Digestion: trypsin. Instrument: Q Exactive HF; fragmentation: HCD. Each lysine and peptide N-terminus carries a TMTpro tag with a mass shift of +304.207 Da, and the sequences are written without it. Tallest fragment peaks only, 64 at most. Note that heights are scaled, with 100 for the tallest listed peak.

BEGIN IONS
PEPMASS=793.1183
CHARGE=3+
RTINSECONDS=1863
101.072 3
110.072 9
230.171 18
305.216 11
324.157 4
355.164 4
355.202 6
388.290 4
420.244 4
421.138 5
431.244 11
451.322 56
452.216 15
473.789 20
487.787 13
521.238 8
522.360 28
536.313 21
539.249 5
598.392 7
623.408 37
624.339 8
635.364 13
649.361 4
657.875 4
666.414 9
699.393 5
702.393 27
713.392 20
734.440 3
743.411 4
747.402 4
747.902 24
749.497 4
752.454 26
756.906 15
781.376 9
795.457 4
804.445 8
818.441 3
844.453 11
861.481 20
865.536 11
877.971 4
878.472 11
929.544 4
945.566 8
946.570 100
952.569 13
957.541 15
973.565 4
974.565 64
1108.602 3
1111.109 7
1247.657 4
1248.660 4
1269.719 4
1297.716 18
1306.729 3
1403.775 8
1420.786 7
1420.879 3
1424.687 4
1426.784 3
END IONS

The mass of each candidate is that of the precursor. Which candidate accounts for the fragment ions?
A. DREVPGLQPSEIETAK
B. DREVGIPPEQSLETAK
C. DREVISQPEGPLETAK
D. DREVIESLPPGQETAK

B. How many b and y ions match? 11 for A, 20 for B, 9 for C and 7 for D.

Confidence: 99%
Fragment ions: 101.07: imm Q, 305.22: whole tag, 324.16: internal PPE, 355.16: internal PEQ, 420.24: b1, 431.24: b5++, 451.32: y1, 452.22: internal PPEQ, 487.79: b6++, 522.36: y2, 536.31: b7++, 539.25: internal PPEQS, 623.41: y3, 649.36: b9++, 702.39: y10++, 713.39: b10++, 734.44: y4-H2O, 747.90: b11-H2O++, 752.45: y4, 756.91: b11++, 844.45: b5-NH3, 861.48: b5, 865.54: y5, 877.97: b13++, 946.57: a6, 952.57: y6, 957.54: b6-NH3, 974.57: b6, 1269.72: a9, 1297.72: b9, 1306.73: y9, 1403.78: y10